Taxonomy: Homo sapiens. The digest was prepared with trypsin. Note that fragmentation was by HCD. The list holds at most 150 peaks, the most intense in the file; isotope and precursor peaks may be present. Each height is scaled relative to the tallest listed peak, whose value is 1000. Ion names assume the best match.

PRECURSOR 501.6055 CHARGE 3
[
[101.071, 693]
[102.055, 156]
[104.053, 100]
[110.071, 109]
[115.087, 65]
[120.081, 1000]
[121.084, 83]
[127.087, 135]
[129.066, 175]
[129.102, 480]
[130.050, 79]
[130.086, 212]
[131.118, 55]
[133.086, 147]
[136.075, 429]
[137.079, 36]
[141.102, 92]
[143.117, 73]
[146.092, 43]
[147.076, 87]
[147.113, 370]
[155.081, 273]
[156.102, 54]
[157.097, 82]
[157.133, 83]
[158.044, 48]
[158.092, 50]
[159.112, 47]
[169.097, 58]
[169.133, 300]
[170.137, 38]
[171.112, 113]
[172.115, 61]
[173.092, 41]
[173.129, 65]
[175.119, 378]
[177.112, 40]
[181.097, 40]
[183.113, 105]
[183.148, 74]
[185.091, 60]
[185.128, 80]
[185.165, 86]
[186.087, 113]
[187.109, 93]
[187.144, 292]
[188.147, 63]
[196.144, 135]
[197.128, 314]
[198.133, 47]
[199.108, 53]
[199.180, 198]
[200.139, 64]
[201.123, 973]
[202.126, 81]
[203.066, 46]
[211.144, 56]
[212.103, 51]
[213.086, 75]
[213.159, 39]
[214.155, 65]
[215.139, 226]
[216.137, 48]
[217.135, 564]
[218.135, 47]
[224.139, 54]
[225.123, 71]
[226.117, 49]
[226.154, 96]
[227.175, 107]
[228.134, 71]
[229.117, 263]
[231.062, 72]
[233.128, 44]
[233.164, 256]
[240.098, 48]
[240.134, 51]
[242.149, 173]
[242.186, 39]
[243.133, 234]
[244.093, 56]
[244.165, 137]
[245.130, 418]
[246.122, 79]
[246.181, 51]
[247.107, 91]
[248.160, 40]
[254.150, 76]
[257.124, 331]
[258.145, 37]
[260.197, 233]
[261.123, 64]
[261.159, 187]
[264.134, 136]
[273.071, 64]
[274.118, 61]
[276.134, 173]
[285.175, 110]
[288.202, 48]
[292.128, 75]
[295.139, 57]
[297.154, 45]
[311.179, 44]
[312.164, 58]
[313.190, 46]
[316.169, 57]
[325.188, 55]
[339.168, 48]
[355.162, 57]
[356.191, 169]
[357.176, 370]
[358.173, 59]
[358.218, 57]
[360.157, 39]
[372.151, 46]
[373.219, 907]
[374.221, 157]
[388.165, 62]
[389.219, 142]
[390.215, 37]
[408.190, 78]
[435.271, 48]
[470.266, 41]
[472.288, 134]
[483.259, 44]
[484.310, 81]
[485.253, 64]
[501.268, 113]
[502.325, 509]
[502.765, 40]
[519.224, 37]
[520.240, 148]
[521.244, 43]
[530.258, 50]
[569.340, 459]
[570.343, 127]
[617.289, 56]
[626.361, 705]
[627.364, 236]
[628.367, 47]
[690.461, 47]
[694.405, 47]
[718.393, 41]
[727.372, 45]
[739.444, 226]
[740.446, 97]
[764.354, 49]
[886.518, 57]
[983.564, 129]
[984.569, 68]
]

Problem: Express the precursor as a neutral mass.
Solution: The calculation (m/z − 1.00728) × 3 returns 1501.795 Da.

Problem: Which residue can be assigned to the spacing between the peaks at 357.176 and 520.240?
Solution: Gap: 163.064 | Match: tyrosine (Y) | Residue mass: 163.063

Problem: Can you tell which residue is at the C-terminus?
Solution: Arginine (R)

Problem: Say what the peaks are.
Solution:
y1 +R: 175.119
y3 +PT: 373.219
y4 +V: 472.288
y5 +P: 569.340
y5^2: 285.175
y6 +G: 626.361
y7 +L: 739.444
y8 +F: 886.518
y9 +P: 983.564
b2 +DI: 229.117
b3 +Q: 357.176
b4 +Y: 520.240
b5 +P: 617.289
b6 +F: 764.354
y1-NH3: 158.092
y3-NH3: 356.191
y4-NH3^2: 228.134
b3-H2O: 339.168
a2: 201.123
GPV internal: 254.150
YPF internal: 408.190
immonium Q: 101.071
immonium F: 120.081
immonium Y: 136.075
immonium F M+1: 121.084
immonium Y M+1: 137.079
a2 M+1: 202.126
y3 M+1: 374.221
b4 M+1: 521.244
y5 M+1: 570.343
y6 M+1: 627.364
y6 M+2: 628.367
y7 M+1: 740.446
y9 M+1: 984.569

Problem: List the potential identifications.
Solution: DIQYPFLGPVPTR
P(correct): 99%